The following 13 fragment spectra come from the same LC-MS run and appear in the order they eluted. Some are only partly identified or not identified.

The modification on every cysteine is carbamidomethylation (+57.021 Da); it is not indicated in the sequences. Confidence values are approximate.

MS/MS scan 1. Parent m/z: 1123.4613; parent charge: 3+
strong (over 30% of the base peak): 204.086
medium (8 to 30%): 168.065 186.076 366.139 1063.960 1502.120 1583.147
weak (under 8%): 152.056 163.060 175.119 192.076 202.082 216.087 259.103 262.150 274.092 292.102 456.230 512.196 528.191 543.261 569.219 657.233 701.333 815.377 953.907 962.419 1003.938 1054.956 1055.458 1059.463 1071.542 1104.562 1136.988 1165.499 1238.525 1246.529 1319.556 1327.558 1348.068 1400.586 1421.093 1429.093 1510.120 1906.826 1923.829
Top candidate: NSGLYTCQANNSASGHSR carrying about 1445 Da of N-glycan of unsettled composition, 0.90
Fragment assignments: 204.086 HexNAc | 186.076 HexNAc-H2O | 168.065 HexNAc-2H2O | 366.139 HexHexNAc | 1063.960 Y1²⁺ | 1165.499 Y2²⁺ | 1238.525 Y2+Fuc²⁺ | 962.419 Y0²⁺ | 1136.988 Y1+Fuc²⁺ | 202.082 b2 | 259.103 b3 | 528.191 Hex2HexNAc | 1246.529 Y3²⁺ | 512.196 HexHexNAcFuc | 543.261 y5 | 1923.829 Y0 | 701.333 y7 | 456.230 y4 | 1327.558 Y4²⁺ | 175.119 y1 | 815.377 y8 | 262.150 y2

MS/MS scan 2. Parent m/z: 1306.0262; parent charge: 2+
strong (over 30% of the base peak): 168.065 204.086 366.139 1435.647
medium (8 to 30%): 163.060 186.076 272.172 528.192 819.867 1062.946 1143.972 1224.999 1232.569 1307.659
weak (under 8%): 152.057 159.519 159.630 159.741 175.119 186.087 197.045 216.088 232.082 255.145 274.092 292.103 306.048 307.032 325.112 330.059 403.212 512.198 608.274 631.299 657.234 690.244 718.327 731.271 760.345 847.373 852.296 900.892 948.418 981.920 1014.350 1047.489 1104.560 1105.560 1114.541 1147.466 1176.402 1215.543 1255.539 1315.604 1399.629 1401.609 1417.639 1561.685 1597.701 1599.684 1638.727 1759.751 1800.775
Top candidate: ANVTSENNMPR plus an N-glycan near 1378 Da; its composition is open, 0.90
Fragment assignments: 204.086 HexNAc | 1435.647 Y1 | 366.139 HexHexNAc | 168.065 HexNAc-2H2O | 186.076 HexNAc-H2O | 1062.946 Y5²⁺ | 272.172 y2 | 819.867 Y2²⁺ | 1232.569 Y0 | 528.192 Hex2HexNAc | 900.892 Y3²⁺ | 981.920 Y4²⁺ | 847.373 y7 | 718.327 Y1²⁺ | 948.418 y8 | 1638.727 Y2 | 631.299 y5 | 1047.489 y9 | 175.119 y1 | 1800.775 Y3 | 255.145 y2-NH3 | 760.345 y6 | 186.087 b2 | 403.212 y3

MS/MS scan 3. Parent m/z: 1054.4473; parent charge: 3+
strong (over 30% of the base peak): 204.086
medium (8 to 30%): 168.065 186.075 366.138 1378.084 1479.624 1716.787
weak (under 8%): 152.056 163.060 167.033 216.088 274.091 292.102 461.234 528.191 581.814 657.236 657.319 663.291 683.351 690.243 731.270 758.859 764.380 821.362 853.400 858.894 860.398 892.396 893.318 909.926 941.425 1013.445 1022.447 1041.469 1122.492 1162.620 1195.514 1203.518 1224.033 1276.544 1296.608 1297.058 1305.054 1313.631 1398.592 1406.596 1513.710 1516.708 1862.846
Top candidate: AEPPLNASASDQGEK, glycosylated (about 1648 Da of glycan, composition uncertain), 0.90
Fragment assignments: 204.086 HexNAc | 186.075 HexNAc-H2O | 168.065 HexNAc-2H2O | 366.138 HexHexNAc | 1716.787 Y1 | 1862.846 Y1+Fuc | 1513.710 Y0 | 528.191 Hex2HexNAc | 1313.631 y13 | 821.362 y8 | 657.319 y13²⁺ | 1296.608 y13-NH3 | 892.396 y9 | 1122.492 Y4²⁺ | 858.894 Y1²⁺ | 663.291 y6 | 1203.518 Y5²⁺ | 461.234 y4 | 1041.469 Y3²⁺

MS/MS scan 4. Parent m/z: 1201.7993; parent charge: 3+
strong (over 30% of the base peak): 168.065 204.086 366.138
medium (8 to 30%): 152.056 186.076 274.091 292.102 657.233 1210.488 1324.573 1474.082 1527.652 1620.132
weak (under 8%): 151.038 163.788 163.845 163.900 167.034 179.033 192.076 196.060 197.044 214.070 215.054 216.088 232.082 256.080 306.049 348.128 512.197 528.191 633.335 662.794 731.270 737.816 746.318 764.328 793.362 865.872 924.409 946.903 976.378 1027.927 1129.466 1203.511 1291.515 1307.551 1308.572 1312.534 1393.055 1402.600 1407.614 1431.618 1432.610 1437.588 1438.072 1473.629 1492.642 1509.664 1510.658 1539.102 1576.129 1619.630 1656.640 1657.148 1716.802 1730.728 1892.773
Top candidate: NGSAAMCHFTTK plus an N-glycan near 2279 Da; its composition is open, 0.90
Fragment assignments: 204.086 HexNAc | 366.138 HexHexNAc | 168.065 HexNAc-2H2O | 274.091 NeuAc-H2O | 186.076 HexNAc-H2O | 1527.652 Y1 | 657.233 HexHexNAcNeuAc | 292.102 NeuAc | 1324.573 Y0 | 528.191 Hex2HexNAc | 764.328 Y1²⁺ | 1730.728 Y2 | 1892.773 Y3 | 793.362 y6 | 1027.927 Y4²⁺ | 976.378 b9 | 633.335 y5 | 865.872 Y2²⁺ | 662.794 Y0²⁺ | 946.903 Y3²⁺ | 924.409 y7

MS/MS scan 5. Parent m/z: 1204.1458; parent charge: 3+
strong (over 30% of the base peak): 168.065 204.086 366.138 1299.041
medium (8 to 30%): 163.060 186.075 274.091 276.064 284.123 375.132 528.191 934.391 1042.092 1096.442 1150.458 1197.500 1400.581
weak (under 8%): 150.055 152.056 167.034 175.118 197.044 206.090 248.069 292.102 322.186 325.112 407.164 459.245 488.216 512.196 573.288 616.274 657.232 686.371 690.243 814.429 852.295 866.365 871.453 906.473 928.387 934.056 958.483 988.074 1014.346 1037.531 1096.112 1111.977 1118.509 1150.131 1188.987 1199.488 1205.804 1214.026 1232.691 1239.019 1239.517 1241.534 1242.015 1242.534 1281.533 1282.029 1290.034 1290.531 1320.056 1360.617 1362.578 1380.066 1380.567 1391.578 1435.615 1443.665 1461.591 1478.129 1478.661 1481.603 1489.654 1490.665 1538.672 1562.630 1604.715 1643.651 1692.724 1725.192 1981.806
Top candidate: DCVLQCEEQNCSGGALNHFR carrying about 1216 Da of N-glycan of unsettled composition, 0.90
Fragment assignments: 204.086 HexNAc | 1299.041 Y1²⁺ | 168.065 HexNAc-2H2O | 366.138 HexHexNAc | 186.075 HexNAc-H2O | 276.064 b2 | 1096.442 Y5³⁺ iso1 | 934.391 Y2³⁺ iso1 | 528.191 Hex2HexNAc | 1197.500 Y0²⁺ | 375.132 b3 | 1400.581 Y2²⁺ | 1042.092 Y4³⁺ | 1481.603 Y3²⁺ | 988.074 Y3³⁺ | 934.056 Y2³⁺ | 175.118 y1 | 573.288 y4 | 1562.630 Y4²⁺ | 1096.112 Y5³⁺ | 322.186 y2 | 459.245 y3 | 488.216 b4 | 871.453 y8 | 958.483 y9 | 1118.509 y10 | 686.371 y5 | 1643.651 Y5²⁺ | 814.429 y7 | 248.069 a2 | 866.365 Y1³⁺ | 1490.665 y13 iso1 | 616.274 b5 | 1489.654 y13 | 1360.617 y12

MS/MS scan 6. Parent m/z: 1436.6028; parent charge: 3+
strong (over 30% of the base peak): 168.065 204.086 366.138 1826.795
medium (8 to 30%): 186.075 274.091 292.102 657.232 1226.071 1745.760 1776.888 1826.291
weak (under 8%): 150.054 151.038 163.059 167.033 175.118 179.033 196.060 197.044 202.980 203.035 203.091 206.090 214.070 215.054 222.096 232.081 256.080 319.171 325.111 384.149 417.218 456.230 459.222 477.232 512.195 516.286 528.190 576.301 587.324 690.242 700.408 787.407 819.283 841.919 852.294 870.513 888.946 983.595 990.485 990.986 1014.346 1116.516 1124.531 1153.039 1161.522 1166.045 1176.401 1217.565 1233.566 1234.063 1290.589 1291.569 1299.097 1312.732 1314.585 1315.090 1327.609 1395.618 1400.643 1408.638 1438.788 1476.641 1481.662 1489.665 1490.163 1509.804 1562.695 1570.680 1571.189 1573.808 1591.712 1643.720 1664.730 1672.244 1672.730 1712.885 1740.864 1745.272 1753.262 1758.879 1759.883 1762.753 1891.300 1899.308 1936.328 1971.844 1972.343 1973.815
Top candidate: NM(+15.99)SNQLGLLAVNQR plus an N-glycan near 2733 Da; its composition is open, taking the precursor as the M+1 isotope peak, 0.90
Fragment assignments: 204.086 HexNAc | 366.138 HexHexNAc | 168.065 HexNAc-2H2O | 186.075 HexNAc-H2O | 274.091 NeuAc-H2O | 657.232 HexHexNAcNeuAc | 1776.888 Y1 | 292.102 NeuAc | 528.190 Hex2HexNAc | 1234.063 Y5²⁺ iso1 | 587.324 y5 | 1573.808 Y0 | 870.513 y8 | 417.218 y3 | 888.946 Y1²⁺ | 700.408 y6 | 990.986 Y2²⁺ iso1 | 1233.566 Y5²⁺ | 175.118 y1 | 512.195 HexHexNAcFuc | 787.407 Y0²⁺ | 516.286 y4 | 1312.732 y12 | 990.485 Y2²⁺ | 983.595 y9

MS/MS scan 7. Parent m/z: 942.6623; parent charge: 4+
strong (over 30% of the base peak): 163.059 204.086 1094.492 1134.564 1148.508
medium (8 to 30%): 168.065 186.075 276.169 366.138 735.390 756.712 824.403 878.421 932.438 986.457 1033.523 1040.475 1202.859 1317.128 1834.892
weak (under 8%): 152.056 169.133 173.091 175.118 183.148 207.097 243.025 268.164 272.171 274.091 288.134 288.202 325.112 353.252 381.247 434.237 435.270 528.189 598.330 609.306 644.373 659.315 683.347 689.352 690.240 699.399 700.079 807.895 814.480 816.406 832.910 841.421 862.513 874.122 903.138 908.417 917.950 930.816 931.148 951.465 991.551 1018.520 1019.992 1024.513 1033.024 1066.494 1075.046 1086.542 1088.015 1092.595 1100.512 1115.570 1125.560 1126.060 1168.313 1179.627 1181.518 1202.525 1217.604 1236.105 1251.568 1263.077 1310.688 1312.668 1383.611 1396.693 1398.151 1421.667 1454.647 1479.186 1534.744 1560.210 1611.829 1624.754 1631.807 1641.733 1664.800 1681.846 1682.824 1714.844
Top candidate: no peptide assigned

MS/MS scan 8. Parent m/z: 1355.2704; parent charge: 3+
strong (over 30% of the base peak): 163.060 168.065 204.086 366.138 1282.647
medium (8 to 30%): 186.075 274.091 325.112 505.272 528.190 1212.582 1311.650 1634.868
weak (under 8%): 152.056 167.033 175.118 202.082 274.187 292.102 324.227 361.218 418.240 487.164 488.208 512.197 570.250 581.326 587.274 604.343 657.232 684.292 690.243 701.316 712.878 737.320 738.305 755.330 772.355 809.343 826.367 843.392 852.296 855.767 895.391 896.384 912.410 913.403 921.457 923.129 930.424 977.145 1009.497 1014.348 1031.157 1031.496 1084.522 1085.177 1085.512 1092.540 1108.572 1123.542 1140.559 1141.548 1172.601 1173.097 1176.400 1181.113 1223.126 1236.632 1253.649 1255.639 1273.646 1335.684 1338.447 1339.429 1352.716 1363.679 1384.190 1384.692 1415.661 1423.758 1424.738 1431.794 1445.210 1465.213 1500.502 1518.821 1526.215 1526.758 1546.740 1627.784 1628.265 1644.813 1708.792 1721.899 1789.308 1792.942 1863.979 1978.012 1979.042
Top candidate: VTNSNANAASPLIVAGYNVSGSVR plus an N-glycan near 1703 Da; its composition is open, 0.90
Fragment assignments: 204.086 HexNAc | 1282.647 Y1²⁺ | 366.138 HexHexNAc | 168.065 HexNAc-2H2O | 186.075 HexNAc-H2O | 528.190 Hex2HexNAc | 505.272 y5 | 175.118 y1 | 1384.692 Y2²⁺ iso1 | 930.424 b10 | 1181.113 Y0²⁺ | 843.392 b9 | 418.240 y4 | 772.355 b8 | 1031.496 Y4³⁺ iso1 | 1253.649 b13 | 923.129 Y2³⁺ | 913.403 b10-NH3 | 755.330 b8-NH3 | 587.274 b6 | 826.367 b9-NH3 | 1384.190 Y2²⁺ | 1352.716 b14 | 604.343 y6 | 1085.512 Y5³⁺ iso1 | 1140.559 b12 | 1423.758 b15 | 912.410 b10-H2O | 977.145 Y3³⁺ | 1431.794 y14 | 1465.213 Y3²⁺ | 1009.497 y10 | 274.187 y2 | 1108.572 y11 | 1031.157 Y4³⁺ | 1518.821 y15 | 684.292 b7-NH3 | 701.316 b7 | 1123.542 b12-NH3 | 1335.684 b14-NH3 | 570.250 b6-NH3 | 361.218 y3 | 1085.177 Y5³⁺ | 324.227 int PLI | 202.082 int NS

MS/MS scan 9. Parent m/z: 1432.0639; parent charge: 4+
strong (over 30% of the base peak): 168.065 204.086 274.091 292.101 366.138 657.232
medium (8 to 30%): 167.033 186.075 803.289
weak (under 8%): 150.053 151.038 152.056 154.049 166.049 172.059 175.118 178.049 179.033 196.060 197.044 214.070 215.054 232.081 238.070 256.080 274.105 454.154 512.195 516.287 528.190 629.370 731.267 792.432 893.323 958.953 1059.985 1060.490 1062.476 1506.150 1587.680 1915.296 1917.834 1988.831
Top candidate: unknown

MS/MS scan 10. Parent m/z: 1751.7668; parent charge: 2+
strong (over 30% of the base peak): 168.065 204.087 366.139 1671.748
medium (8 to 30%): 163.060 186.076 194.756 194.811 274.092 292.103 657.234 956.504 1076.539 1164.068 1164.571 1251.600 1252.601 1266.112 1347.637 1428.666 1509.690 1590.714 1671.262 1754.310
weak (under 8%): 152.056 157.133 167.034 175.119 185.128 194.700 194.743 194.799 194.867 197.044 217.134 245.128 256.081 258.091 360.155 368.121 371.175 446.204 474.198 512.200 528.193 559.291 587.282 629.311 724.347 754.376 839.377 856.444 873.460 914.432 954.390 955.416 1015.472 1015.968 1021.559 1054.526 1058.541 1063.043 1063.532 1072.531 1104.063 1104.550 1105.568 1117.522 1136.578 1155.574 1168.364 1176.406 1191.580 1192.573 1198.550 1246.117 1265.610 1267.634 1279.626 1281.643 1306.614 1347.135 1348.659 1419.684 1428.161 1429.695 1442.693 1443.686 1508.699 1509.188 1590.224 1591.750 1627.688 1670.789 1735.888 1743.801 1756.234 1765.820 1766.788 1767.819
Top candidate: ALLPFDNLHDDPCLLTNR carrying about 1378 Da of N-glycan of unsettled composition, 0.90
Fragment assignments: 204.087 HexNAc | 168.065 HexNAc-2H2O | 366.139 HexHexNAc | 1164.571 Y1²⁺ iso1 | 186.076 HexNAc-H2O | 1252.601 b11 iso1 | 1251.600 b11 | 1164.068 Y1²⁺ | 1266.112 Y2²⁺ iso1 | 185.128 b2 | 360.155 int PFD | 157.133 a2 | 175.119 y1 | 474.198 int PFDN | 587.282 int PFDNL | 873.460 y7 | 528.193 Hex2HexNAc | 1136.578 b10 | 1265.610 Y2²⁺ | 724.347 int PFDNLH | 371.175 int PCL | 1348.659 b12 | 856.444 y7-NH3 | 1021.559 b9 | 368.121 int HDD | 1508.699 b13 | 754.376 b7-NH3

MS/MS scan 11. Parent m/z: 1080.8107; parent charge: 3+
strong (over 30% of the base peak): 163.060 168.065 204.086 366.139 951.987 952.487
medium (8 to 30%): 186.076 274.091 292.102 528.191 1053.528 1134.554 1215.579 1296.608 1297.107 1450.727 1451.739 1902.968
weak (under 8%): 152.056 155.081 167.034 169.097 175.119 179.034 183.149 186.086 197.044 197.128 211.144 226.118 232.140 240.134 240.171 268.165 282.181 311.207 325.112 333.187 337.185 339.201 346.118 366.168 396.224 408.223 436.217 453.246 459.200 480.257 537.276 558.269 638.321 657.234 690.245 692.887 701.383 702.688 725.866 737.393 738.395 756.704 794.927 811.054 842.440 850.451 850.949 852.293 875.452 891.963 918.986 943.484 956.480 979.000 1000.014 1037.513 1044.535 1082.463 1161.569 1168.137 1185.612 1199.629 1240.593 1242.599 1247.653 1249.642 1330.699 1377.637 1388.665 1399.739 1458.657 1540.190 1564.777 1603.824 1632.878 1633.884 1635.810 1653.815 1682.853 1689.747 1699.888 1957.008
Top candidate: GPLANPIWNVTGFTGR with an N-glycan of about 1541 Da, composition not settled, 0.90
Fragment assignments: 204.086 HexNAc | 952.487 Y1²⁺ iso1 | 366.139 HexHexNAc | 168.065 HexNAc-2H2O | 951.987 Y1²⁺ | 186.076 HexNAc-H2O | 1902.968 Y1 | 1297.107 Y5²⁺ iso1 | 1053.528 Y2²⁺ | 1134.554 Y3²⁺ | 1451.739 b14-NH3 | 1215.579 Y4²⁺ | 1296.608 Y5²⁺ | 528.191 Hex2HexNAc | 850.949 Y0²⁺ iso1 | 638.321 y6 | 155.081 b2 | 268.165 b3 | 537.276 y5 | 1699.888 Y0 | 436.217 b5-NH3 | 850.451 Y0²⁺ | 453.246 b5 | 333.187 y3 | 756.704 Y3³⁺ | 175.119 y1 | 1247.653 y11 | 339.201 b4 | 183.149 int PL-CO | 702.688 Y2³⁺ | 311.207 a4 | 211.144 int PL | 232.140 y2 | 1037.513 y9 | 737.393 y7 | 186.086 int AN | 396.224 int PLAN | 282.181 int PLA | 480.257 y4 | 240.171 a3

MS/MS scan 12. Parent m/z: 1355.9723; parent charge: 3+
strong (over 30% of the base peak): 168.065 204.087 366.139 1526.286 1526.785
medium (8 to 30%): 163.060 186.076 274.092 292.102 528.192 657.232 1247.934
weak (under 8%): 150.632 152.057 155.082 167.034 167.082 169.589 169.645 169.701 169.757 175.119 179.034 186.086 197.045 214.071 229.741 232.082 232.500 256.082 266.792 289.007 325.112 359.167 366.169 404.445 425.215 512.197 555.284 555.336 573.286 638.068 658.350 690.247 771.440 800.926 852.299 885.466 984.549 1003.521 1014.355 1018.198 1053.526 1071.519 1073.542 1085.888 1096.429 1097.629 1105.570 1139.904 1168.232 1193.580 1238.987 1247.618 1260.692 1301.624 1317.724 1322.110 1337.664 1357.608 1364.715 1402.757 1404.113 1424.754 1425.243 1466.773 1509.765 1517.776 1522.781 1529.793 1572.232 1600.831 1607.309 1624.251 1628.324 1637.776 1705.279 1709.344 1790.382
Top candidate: RSDSVILNVLYGPDAPTISPLNTSYR carrying about 1216 Da of N-glycan of unsettled composition, taking the precursor as the M+1 isotope peak, 0.90
Fragment assignments: 204.087 HexNAc | 1526.785 Y1²⁺ iso1 | 366.139 HexHexNAc | 168.065 HexNAc-2H2O | 1526.286 Y1²⁺ | 186.076 HexNAc-H2O | 528.192 Hex2HexNAc | 1529.793 b14 | 1097.629 b10 | 1260.692 b11 | 359.167 b3 | 175.119 y1 | 1193.580 Y4³⁺ | 984.549 b9 | 658.350 b6 | 1317.724 b12 | 1247.618 Y5³⁺ | 1424.754 Y0²⁺ | 800.926 b15²⁺ | 1600.831 b15 | 885.466 b8 | 771.440 b7 | 425.215 y3 | 155.082 int GP

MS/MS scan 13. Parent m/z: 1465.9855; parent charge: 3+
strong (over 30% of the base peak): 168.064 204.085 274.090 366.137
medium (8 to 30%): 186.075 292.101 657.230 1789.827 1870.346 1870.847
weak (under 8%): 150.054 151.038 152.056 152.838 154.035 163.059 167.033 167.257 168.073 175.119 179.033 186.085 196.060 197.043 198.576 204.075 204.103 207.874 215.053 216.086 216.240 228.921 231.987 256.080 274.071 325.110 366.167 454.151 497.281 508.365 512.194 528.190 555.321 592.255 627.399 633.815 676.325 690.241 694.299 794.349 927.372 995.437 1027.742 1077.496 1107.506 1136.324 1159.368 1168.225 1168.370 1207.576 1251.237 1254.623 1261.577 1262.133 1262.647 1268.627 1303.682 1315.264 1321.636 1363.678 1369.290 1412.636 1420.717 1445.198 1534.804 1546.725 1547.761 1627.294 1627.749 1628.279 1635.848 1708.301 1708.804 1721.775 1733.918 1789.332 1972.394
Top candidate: ADDKFVNVTIVTILAETTSDNEK carrying about 1873 Da of N-glycan of unsettled composition, 0.90
Fragment assignments: 204.085 HexNAc | 366.137 HexHexNAc | 168.064 HexNAc-2H2O | 274.090 NeuAc-H2O | 186.075 HexNAc-H2O | 657.230 HexHexNAcNeuAc | 292.101 NeuAc | 1363.678 Y1²⁺ | 1708.804 Y5²⁺ iso1 | 528.190 Hex2HexNAc | 1107.506 y10 | 1321.636 y12 | 1420.717 y13 | 676.325 b6 | 1733.918 y16 | 1627.294 Y4²⁺ | 794.349 y7 | 592.255 y5 | 1708.301 Y5²⁺ | 1303.682 b12 | 1262.133 Y0²⁺

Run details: Protein cleavage by trypsin. Dissociation method: HCD.